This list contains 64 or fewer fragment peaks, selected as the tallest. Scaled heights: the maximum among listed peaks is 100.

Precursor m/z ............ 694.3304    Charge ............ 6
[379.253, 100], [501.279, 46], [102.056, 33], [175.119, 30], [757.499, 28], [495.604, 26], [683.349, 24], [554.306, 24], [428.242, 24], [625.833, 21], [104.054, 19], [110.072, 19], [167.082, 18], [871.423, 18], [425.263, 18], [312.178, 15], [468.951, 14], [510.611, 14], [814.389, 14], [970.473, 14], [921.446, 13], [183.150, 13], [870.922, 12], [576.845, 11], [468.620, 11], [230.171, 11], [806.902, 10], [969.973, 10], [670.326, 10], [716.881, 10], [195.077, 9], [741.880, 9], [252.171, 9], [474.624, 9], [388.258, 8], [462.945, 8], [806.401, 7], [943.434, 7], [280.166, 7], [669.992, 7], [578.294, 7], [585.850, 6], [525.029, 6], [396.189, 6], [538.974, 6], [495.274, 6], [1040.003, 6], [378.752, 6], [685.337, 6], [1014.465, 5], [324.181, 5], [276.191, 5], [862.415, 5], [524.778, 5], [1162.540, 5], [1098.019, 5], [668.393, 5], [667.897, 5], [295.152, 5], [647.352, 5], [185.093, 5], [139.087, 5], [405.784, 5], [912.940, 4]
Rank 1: [+229.1629]-SK[+229.1629]T[+79.9663]PPSNLS[+79.9663]PIEDAS[+79.9663]PTEELRQAAEMEELHR (confidence 0.85) or [+229.1629]-S[+79.9663]K[+229.1629]TPPSNLS[+79.9663]PIEDAS[+79.9663]PTEELRQAAEMEELHR (confidence 0.10)
Modified residues: a TMT 6/10/11-plex tag on the N-terminus, a TMT 6/10/11-plex tag on K2, phosphorylation on T3, phosphorylation on S9 and phosphorylation on S15 | Molecular formula: C161[13C]8H279N44[15N]2O67P3S | Calculated mass: 4159.8981 Da | Explained intensity: 66% | Backbone bonds with an ion: 16 of 30 | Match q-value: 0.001 | Taxon: Mus musculus | Order taken from the database: S1-T3, P4-N7, L8-S15, R21-A23
Fragment ions (best match): [(379.253, "b(3)-H3PO4²⁺"), (102.056, "E immonium"), (175.119, "y(1)"), (757.499, "b(3)-H3PO4"), (683.349, "y(5)"), (554.306, "y(4)"), (428.242, "b(3)²⁺"), (625.833, "b(7)²⁺"), (104.054, "M immonium"), (110.072, "H immonium"), (167.082, "internal PS-H2O"), (871.423, "y(14)²⁺+i"), (425.263, "y(3)"), (312.178, "y(2)"), (814.389, "y(6)"), (970.473, "y(16)²⁺+i"), (921.446, "y(15)²⁺"), (870.922, "y(14)²⁺"), (576.845, "b(7)-H3PO4²⁺"), (230.171, "intact tag"), (806.902, "y(13)²⁺+i"), (969.973, "y(16)²⁺"), (716.881, "b(9)-H3PO4²⁺"), (741.880, "y(12)²⁺"), (806.401, "y(13)²⁺"), (943.434, "y(7)"), (396.189, "internal PPSN"), (1040.003, "y(18)-H3PO4²⁺"), (685.337, "y(11)²⁺"), (1014.465, "y(8)"), (295.152, "y(2)-NH3"), (185.093, "internal PS"), (912.940, "y(15)-NH3²⁺")]

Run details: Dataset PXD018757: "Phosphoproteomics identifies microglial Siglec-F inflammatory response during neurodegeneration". Source organism: Mus musculus. Experimental condition: method: TMT labelled, phosphopeptide enrichment, LC-MS/MS. Enzyme used for proteolysis: trypsin. These are HCD spectra.